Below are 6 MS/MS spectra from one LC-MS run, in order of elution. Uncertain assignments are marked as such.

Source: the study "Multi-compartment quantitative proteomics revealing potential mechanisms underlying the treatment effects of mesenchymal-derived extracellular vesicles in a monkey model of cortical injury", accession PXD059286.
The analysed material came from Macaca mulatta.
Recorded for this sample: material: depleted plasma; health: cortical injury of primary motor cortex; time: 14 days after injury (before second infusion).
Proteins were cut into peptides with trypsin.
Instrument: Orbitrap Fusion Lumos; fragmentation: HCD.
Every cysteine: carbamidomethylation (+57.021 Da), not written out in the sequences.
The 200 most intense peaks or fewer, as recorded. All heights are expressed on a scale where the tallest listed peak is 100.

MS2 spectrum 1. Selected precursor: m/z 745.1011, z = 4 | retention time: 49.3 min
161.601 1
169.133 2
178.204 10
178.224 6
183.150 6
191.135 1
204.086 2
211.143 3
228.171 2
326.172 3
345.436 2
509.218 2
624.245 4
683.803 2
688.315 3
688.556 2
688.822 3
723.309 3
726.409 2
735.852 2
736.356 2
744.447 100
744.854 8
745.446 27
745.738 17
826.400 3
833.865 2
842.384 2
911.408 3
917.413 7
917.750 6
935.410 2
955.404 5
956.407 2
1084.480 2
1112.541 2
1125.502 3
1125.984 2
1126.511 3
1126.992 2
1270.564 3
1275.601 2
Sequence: KVPLDSSPATCHNNLMKQTMVDSSCR picked at isotope +1
Reliability: highly likely
Theoretical neutral mass: 2975.3722 Da; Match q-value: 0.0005; From protein: von Willebrand factor (VWF, A0A1D5R0L5); Neutral mass: 2976.375 Da (M+1 peak)
Identified fragments: y4+ 509.218 | y5+ 624.245 | y6+ 723.309 | y8+ 955.404 | y14++ 842.384 | y19++ 1125.502 | b2+ 228.171 | y14-NH3++ 833.865 | b2-NH3+ 211.143 | b12-H2O+ 1275.601 | precursor++++ 744.854 | int PLD 326.172 | y8+ M+1 956.407

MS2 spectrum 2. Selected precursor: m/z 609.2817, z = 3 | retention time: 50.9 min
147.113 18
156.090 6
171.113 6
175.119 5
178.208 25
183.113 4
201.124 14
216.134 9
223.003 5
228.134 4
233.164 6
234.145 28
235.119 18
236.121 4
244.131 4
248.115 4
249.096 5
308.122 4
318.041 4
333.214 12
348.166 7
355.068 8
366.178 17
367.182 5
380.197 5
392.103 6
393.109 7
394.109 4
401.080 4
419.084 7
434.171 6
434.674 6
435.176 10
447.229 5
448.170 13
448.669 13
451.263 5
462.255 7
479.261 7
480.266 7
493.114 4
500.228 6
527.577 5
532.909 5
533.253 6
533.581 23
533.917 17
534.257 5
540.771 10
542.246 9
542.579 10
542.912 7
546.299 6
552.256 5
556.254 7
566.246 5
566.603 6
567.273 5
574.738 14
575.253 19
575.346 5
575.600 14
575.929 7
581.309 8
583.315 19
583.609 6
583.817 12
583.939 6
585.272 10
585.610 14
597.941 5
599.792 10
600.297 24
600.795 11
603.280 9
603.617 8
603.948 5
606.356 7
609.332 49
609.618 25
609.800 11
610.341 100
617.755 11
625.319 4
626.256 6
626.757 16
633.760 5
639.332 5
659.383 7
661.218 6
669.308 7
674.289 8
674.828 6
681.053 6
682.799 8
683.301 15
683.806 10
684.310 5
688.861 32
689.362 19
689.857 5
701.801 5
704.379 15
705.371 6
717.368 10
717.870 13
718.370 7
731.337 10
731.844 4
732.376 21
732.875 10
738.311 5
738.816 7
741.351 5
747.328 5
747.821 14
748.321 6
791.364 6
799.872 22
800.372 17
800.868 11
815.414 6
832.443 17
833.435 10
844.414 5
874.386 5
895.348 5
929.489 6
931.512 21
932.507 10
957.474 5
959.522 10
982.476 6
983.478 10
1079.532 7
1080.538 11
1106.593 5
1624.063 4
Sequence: EVHLEPHVQEIEVSK with an iron(III) ion in place of three protons (+52.911 Da); the site is not settled
Reliability: highly likely
From protein: Plasminogen (PLG, P12545); Neutral mass: 1824.823 Da
Identified fragments: y1+ 147.113 | y2+ 234.145 | y3+ 333.214 | y4+ 462.255 | y5+ 575.346 | y6+ 704.379 | y7+ 832.443 | y8+ 931.512 | y10++ 583.315 | y11++ 674.289 | b3+ 366.178 | b4+ 479.261 | b5+ 661.218 | b7++ 448.170 | b10++ 626.256 | b11++ 682.799 | b12++ 747.328 | y2-H2O+ 216.134 | y7-NH3+ 815.414 | b3-H2O+ 348.166 | b12-H2O++ 738.311 | a2+ 201.124 | precursor-H2O+++ 603.280 | b3+ M+1 367.182 | b7++ M+1 448.669 | y10++ M+1 583.817 | precursor-H2O+++ M+1 603.617 | precursor-H2O+++ M+2 603.948 | b12-H2O++ M+1 738.816 | y8+ M+1 932.507

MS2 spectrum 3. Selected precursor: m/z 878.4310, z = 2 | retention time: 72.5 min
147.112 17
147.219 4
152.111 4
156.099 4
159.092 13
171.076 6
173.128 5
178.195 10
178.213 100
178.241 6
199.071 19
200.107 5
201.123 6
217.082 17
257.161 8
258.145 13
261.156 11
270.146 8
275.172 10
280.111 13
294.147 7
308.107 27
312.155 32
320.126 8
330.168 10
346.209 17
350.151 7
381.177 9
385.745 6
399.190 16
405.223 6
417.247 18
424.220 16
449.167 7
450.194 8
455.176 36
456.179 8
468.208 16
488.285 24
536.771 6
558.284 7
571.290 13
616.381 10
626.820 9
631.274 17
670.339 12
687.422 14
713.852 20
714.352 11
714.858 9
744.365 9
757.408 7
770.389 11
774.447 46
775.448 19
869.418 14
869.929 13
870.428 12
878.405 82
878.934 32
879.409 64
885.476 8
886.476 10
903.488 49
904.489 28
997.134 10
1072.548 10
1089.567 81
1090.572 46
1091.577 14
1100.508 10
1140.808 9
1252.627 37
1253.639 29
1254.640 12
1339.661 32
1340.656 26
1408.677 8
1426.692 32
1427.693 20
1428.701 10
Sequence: ESLSSYWESAKAAAQK
Reliability: almost certain
Theoretical neutral mass: 1754.8475 Da; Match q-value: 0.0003; Neutral mass: 1754.847 Da
Identified fragments: y1+ 147.112 | y2+ 275.172 | y3+ 346.209 | y4+ 417.247 | y5+ 488.285 | y6+ 616.381 | y7+ 687.422 | y8+ 774.447 | y9+ 903.488 | y10+ 1089.567 | y11+ 1252.627 | y11++ 626.820 | y12+ 1339.661 | y12++ 670.339 | y13+ 1426.692 | y13++ 713.852 | y14++ 770.389 | b2+ 217.082 | b3+ 330.168 | y2-H2O+ 257.161 | y2-NH3+ 258.145 | y8-NH3+ 757.408 | y9-H2O+ 885.476 | y9-NH3+ 886.476 | y10-NH3+ 1072.548 | y10-NH3++ 536.771 | y13-H2O+ 1408.677 | b2-H2O+ 199.071 | b3-H2O+ 312.155 | b4-H2O+ 399.190 | precursor-H2O++ 869.418 | int SL-CO 173.128 | int SL 201.123 | int YW 350.151 | immonium W 159.092 | y13++ M+1 714.352 | y13++ M+2 714.858 | y8+ M+1 775.448 | y9+ M+1 904.489 | y10+ M+1 1090.572 | y10+ M+2 1091.577 | y11+ M+1 1253.639 | y11+ M+2 1254.640 | y12+ M+1 1340.656 | y13+ M+1 1427.693 | y13+ M+2 1428.701

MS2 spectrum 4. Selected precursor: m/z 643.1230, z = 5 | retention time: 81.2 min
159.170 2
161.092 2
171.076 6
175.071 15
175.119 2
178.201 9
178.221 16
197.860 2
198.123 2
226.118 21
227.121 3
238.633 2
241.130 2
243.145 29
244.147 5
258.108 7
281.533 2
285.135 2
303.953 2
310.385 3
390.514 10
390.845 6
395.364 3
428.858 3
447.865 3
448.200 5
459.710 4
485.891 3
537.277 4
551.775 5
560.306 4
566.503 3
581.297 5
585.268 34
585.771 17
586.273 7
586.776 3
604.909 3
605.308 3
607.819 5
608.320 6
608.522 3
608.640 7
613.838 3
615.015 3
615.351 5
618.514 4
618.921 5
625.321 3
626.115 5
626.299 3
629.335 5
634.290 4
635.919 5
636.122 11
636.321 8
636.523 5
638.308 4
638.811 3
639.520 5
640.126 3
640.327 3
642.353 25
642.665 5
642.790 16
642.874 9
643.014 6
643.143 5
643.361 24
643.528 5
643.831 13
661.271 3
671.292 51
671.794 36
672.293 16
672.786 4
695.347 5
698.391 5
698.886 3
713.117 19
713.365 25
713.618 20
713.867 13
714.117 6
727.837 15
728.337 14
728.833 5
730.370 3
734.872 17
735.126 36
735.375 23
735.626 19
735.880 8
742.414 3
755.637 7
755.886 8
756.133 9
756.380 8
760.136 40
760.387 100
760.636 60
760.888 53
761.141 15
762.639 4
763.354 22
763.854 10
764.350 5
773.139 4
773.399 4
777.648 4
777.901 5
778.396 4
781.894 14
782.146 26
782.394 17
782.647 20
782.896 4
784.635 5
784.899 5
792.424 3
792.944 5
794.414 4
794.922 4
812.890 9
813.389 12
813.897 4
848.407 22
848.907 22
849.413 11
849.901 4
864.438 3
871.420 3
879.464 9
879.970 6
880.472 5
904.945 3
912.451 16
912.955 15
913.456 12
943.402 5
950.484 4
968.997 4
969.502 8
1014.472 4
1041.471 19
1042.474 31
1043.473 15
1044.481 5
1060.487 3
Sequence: SSTSPDRIFFHLKAVALGDGGHYTCRYR
Reliability: about even
Neutral mass: 3210.579 Da
Identified fragments: y1+ 175.119 | y6++ 459.710 | y9++ 585.268 | y9+++ 390.514 | y10+++ 428.858 | y11++ 671.292 | y11+++ 447.865 | y12++ 727.837 | y13++ 763.354 | y14++ 812.890 | y15++ 848.407 | y16++ 912.451 | y16+++ 608.640 | y17++ 968.997 | y24+++ 950.484 | b2+ 175.071 | b11++ 638.308 | b14++ 794.414 | b16++ 879.464 | b3-H2O+ 258.108 | precursor-H2O^5 639.520 | y9+++ M+1 390.845 | y9++ M+1 585.771 | y9++ M+2 586.273 | y9++ M+3 586.776 | b11++ M+1 638.811 | y11++ M+1 671.794 | y11++ M+2 672.293 | y12++ M+1 728.337 | y12++ M+2 728.833 | y13++ M+1 763.854 | y13++ M+2 764.350 | b14++ M+1 794.922 | y14++ M+1 813.389 | y14++ M+2 813.897 | y15++ M+1 848.907 | y15++ M+2 849.413 | b16++ M+1 879.970 | b16++ M+2 880.472 | y16++ M+1 912.955 | y16++ M+2 913.456 | y17++ M+1 969.502

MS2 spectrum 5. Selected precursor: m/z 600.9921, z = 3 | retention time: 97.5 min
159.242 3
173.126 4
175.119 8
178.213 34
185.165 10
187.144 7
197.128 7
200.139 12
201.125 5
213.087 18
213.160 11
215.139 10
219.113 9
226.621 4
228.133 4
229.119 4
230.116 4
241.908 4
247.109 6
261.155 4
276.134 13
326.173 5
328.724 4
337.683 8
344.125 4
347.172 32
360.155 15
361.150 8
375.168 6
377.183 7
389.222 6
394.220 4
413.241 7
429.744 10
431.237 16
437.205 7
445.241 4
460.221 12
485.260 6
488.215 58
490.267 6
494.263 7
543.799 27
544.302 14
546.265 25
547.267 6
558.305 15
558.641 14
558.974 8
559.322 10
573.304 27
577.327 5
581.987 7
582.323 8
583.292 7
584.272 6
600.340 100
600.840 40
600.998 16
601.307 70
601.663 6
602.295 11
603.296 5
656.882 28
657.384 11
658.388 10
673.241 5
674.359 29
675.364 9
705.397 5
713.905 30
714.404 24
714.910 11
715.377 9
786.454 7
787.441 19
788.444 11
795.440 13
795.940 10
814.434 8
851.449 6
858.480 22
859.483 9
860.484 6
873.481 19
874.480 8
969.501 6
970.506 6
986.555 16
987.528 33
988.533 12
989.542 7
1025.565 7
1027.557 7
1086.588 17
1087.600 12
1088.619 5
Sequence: GAT(-h2o)YNIIVEALKDQQR
Reliability: highly likely
Theoretical neutral mass: 1799.9530 Da; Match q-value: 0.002; Neutral mass: 1799.954 Da
Identified fragments: y1+ 175.119 | y3+ 431.237 | y4+ 546.265 | y5+ 674.359 | y5++ 337.683 | y6+ 787.441 | y6++ 394.220 | y7+ 858.480 | y7++ 429.744 | y8+ 987.528 | y8++ 494.263 | y9+ 1086.588 | y9++ 543.799 | y11++ 656.882 | y12++ 713.905 | y13++ 795.440 | y14+++ 558.305 | y15+++ 581.987 | b4+ 375.168 | b7+ 715.377 | b8+ 814.434 | y8-H2O+ 969.501 | y8-NH3+ 970.506 | y8-H2O++ 485.260 | y12-NH3++ 705.397 | a4+ 347.172 | a8+ 786.454 | int IV-CO 185.165 | int NI-CO 200.139 | int VE-CO 201.125 | int IV 213.160 | int T(-h2o)Y-CO 219.113 | int NI 228.133 | int VE 229.119 | int T(-h2o)Y 247.109 | int T(-h2o)YN 361.150 | int IVEA 413.241 | y9++ M+1 544.302 | y4+ M+1 547.267 | y14+++ M+1 558.641 | y14+++ M+2 558.974 | y15+++ M+1 582.323 | y11++ M+1 657.384 | y5+ M+1 675.364 | y12++ M+1 714.404 | y12++ M+2 714.910 | y6+ M+1 788.444 | y13++ M+1 795.940 | y7+ M+1 859.483 | y7+ M+2 860.484 | y8+ M+1 988.533 | y8+ M+2 989.542 | y9+ M+1 1087.600

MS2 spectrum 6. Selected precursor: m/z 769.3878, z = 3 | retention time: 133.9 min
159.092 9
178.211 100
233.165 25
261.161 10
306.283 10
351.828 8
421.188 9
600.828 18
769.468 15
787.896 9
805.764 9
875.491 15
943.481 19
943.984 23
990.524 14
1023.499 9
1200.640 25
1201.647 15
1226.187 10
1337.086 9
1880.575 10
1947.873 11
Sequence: FICPLTGMWPIN(deam)TLKCTPR
Reliability: highly likely
Theoretical neutral mass: 2305.1421 Da; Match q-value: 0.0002; Neutral mass: 2305.142 Da
Identified fragments: y7+ 875.491 | y8+ 990.524 | y10+ 1200.640 | y10++ 600.828 | y13++ 787.896 | y16++ 943.481 | y17++ 1023.499 | b2+ 261.161 | b3+ 421.188 | a2+ 233.165 | immonium W 159.092 | y16++ M+1 943.984 | y10+ M+1 1201.647